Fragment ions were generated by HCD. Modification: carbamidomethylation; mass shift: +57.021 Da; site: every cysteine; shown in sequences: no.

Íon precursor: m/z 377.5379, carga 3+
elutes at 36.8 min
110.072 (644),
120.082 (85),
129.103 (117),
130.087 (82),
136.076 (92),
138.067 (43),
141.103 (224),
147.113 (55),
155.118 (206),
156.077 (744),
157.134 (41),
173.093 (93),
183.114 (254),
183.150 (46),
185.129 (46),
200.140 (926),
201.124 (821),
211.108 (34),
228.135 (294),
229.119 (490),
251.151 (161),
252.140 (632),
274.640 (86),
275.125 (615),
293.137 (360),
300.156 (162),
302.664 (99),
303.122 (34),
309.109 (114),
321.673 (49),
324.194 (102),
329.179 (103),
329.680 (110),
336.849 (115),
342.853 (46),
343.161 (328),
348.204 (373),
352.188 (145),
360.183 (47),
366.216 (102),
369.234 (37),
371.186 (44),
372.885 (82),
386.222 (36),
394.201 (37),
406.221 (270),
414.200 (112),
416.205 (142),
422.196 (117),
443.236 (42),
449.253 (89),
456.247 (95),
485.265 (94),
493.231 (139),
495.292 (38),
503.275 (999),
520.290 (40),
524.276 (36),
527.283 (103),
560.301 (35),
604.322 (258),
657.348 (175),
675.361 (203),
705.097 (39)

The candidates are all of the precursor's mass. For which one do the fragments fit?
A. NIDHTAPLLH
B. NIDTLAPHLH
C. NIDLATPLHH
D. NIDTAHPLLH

Candidate C: NIDLATPLHH.

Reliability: almost certain
Fragment matches: 156.08 is y1 +H | 293.14 is y2 +H | 406.22 is y3 +L | 503.28 is y4 +P | 252.14 is y4++ | 604.32 is y5 +T | 302.66 is y5++ | 675.36 is y6 +A | 228.14 is b2 +NI | 343.16 is b3 +D | 456.25 is b4 +L | 527.28 is b5 +A | 138.07 is y1-H2O | 275.13 is y2-H2O | 485.27 is y4-H2O | 657.35 is y6-H2O | 329.18 is y6-H2O++ | 443.24 is y8-H2O++ | 211.11 is b2-NH3 | 200.14 is a2 | 157.13 is int. LA-CO | 173.09 is int. AT | 185.13 is int. LA | 201.12 is int. ID-CO | 229.12 is int. ID | 251.15 is int. LH | 300.16 is int. DLA | 348.20 is int. PLH | 449.25 is int. TPLH | 110.07 is H immonium